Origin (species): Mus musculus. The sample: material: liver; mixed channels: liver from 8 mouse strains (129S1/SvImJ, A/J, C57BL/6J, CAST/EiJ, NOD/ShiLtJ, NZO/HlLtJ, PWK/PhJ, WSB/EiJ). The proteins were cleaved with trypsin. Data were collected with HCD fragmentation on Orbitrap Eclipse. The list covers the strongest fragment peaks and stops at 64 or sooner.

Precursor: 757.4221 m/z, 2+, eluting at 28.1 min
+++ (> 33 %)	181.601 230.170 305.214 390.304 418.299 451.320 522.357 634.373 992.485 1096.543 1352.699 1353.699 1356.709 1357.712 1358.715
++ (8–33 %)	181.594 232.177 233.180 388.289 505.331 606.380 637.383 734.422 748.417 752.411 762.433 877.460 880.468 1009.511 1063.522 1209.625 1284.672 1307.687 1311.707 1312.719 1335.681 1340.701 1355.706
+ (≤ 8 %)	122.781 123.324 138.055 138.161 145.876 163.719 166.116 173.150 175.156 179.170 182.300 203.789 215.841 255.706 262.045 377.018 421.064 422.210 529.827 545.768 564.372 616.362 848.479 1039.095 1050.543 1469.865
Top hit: (tmtpro)-ISEQS(fo)DAK(tmtpro) (confidence 0.90)
Molecular formula: C52[13C]14H110N12[15N]4O23 | Share of listed intensity explained: 49% | Cleavages seen: 7 of 7 | From protein: ATP synthase F(1) complex subunit alpha, mitochondrial (Atp5f1a, Q03265) | Observed mass: 1512.830 Da
Ion assignments: 522.357 y2 | 418.299 b1 | 992.485 b6 | 451.320 y1 | 1096.543 y7 | 305.214 intact tag | 390.304 a1 | 634.373 b3 | 505.331 b2 | 1063.522 b7 | 762.433 b4 | 752.411 y4 | 880.468 y5 | 748.417 parent-H2O++ | 637.383 y3 | 1009.511 y6 | 877.460 b5 | 606.380 a3 | 616.362 b3-H2O